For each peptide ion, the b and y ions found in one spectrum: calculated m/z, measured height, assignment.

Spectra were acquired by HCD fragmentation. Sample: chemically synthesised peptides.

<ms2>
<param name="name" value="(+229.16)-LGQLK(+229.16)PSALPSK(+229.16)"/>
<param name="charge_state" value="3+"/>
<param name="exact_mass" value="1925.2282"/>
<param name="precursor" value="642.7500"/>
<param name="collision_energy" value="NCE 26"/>
<mz_values>343.254 499.842 560.361 591.884 627.403 643.416 673.445 683.945 699.958 792.498 928.567 998.676</mz_values>
<intensity_values>2 18 13 1 8 100 3 20 1 6 8 1</intensity_values>
<label>"b1" "b5++" "y3" "b7++" "b8++" "y8++" "y4" "b9++" "y9++" "y11++" "y7" "b5"</label>
</ms2>

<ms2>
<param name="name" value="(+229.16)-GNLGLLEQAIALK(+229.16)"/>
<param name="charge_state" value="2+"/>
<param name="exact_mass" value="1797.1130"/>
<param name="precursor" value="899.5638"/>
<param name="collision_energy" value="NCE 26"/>
<mz_values>287.192 376.276 401.235 489.360 514.319 560.397 571.340 673.481 684.424 744.518 797.508 872.577 926.551 1001.619 1054.609 1114.703 1125.646 1227.787 1238.731 1284.809 1309.768 1397.893 1422.852 1511.936</mz_values>
<intensity_values>7 100 15 56 36 83 17 33 51 34 43 45 43 35 29 41 38 14 57 34 41 10 42 6</intensity_values>
<label>"b1" "y1" "b2" "y2" "b3" "y3" "b4" "y4" "b5" "y5" "b6" "y6" "b7" "y7" "b8" "y8" "b9" "y9" "b10" "y10" "b11" "y11" "b12" "y12"</label>
</ms2>

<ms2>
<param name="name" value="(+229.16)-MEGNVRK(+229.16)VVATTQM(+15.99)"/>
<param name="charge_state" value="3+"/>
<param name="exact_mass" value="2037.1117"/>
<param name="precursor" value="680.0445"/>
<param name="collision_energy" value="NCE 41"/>
<mz_values>166.053 294.112 361.211 458.747 490.253 547.275 637.376 661.318 686.910 736.445 760.386 771.963 822.487 873.011 916.487</mz_values>
<intensity_values>100 8 43 15 36 11 15 35 28 27 12 35 34 20 11</intensity_values>
<label>"y1" "y2" "b1" "b6++" "b2" "b3" "b7++" "b4" "b8++" "b9++" "b5" "b10++" "b11++" "b12++" "b6"</label>
</ms2>

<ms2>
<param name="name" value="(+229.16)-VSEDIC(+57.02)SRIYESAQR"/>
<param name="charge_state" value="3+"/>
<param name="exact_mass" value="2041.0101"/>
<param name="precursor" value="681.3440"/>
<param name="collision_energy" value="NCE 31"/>
<mz_values>175.119 303.178 329.239 374.215 416.271 461.247 545.313 555.289 588.798 590.289 635.304 645.340 660.340 691.846 726.871 749.359 753.353 773.424 791.393 813.881 834.909 857.397 866.437 870.427 933.455 934.456 1020.487</mz_values>
<intensity_values>26 2 10 2 2 20 6 4 11 8 2 5 79 100 6 8 16 14 24 2 11 15 12 15 5 27 2</intensity_values>
<label>"y1" "y2" "b1" "y3" "b2" "y4" "b3" "y9++" "b8++" "y5" "y10++" "b9++" "b4" "y11++" "b10++" "y12++" "y6" "b5" "b11++" "y13++" "b12++" "y14++" "y7" "b13++" "b6" "b14++" "b7"</label>
</ms2>

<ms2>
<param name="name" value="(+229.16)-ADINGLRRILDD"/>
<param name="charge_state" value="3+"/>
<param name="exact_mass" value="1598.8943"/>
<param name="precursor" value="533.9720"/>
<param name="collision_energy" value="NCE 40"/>
<mz_values>134.045 249.072 301.207 416.234 479.277 485.288 529.318 536.299 592.841 631.341 643.361 650.354 700.383 813.467</mz_values>
<intensity_values>14 15 12 100 9 7 29 3 31 6 7 4 11 2</intensity_values>
<label>"y1" "y2" "b1" "b2" "y8++" "b7++" "b3" "y9++" "y10++" "y5" "b4" "y11++" "b5" "b6"</label>
</ms2>

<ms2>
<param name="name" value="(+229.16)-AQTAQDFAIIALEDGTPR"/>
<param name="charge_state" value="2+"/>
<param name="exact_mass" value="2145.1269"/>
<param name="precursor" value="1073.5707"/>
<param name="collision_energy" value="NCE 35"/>
<mz_values>175.119 272.172 301.207 429.266 430.241 530.314 545.268 601.351 674.310 729.409 787.394 844.436 858.432 859.441 971.516 991.505 1062.542 1084.600 1155.637 1175.626 1288.710 1302.705 1359.747 1417.732 1472.831 1545.791 1601.874 1616.828 1716.901 1717.875 1845.934 1874.970 1972.022</mz_values>
<intensity_values>7 14 34 34 100 25 17 20 7 17 7 58 16 3 16 20 40 11 12 34 20 44 12 14 5 15 3 14 14 23 7 2 4</intensity_values>
<label>"y1" "y2" "b1" "b2" "y4" "b3" "y5" "b4" "y6" "b5" "y7" "b6" "y8" "y16++" "y9" "b7" "b8" "y10" "y11" "b9" "b10" "y12" "b11" "y13" "b12" "y14" "b13" "y15" "b14" "y16" "y17" "b16" "b17"</label>
</ms2>

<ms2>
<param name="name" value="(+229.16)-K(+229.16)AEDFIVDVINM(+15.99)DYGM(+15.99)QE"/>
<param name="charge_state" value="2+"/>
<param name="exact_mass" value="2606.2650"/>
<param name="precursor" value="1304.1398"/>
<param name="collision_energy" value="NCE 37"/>
<mz_values>276.119 423.154 480.176 587.428 643.239 658.465 738.429 758.266 787.508 794.971 851.993 902.535 1049.603 1162.687 1261.756 1376.783 1475.851 1588.935 1702.978</mz_values>
<intensity_values>17 13 4 43 2 17 51 2 21 9 11 100 45 36 19 70 15 4 2</intensity_values>
<label>"y2" "y3" "y4" "b1" "y5" "b2" "b9++" "y6" "b3" "b10++" "b11++" "b4" "b5" "b6" "b7" "b8" "b9" "b10" "b11"</label>
</ms2>

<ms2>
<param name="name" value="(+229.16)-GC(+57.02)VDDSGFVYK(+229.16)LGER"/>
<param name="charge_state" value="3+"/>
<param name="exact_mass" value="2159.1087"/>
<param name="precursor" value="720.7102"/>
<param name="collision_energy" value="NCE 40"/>
<mz_values>175.119 181.095 287.192 304.162 361.183 416.266 447.222 474.267 497.798 546.291 547.332 620.866 649.377 661.318 692.893 750.406 776.345 807.920 831.525 843.932 857.454 863.377 900.474 920.398 928.984 993.506 1067.467 1093.657 1166.535 1240.725 1297.747 1329.598 1384.779 1499.806 1614.833</mz_values>
<intensity_values>92 2 22 7 23 3 54 31 11 29 9 9 12 71 81 34 100 9 13 14 8 20 6 87 7 21 52 20 25 7 12 9 11 5 9</intensity_values>
<label>"y1" "y3++" "b1" "y2" "y3" "y5++" "b2" "y4" "y6++" "b3" "y7++" "y8++" "y9++" "b4" "y10++" "y11++" "b5" "y12++" "y5" "b11++" "y13++" "b6" "b12++" "b7" "b13++" "b14++" "b8" "y7" "b9" "y8" "y9" "b10" "y10" "y11" "y12"</label>
</ms2>

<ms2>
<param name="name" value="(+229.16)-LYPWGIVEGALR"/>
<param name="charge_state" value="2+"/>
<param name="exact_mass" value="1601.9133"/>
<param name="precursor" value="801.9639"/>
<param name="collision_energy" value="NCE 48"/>
<mz_values>175.119 288.203 343.254 359.240 416.262 506.318 545.304 603.370 644.373 757.457 789.450 814.478 846.471 959.555 1000.557 1097.610 1260.674</mz_values>
<intensity_values>56 6 100 3 36 32 4 2 4 2 3 6 14 3 3 7 2</intensity_values>
<label>"y1" "y2" "b1" "y3" "y4" "b2" "y5" "b3" "y6" "y7" "b4" "y8" "b5" "b6" "y9" "y10" "y11"</label>
</ms2>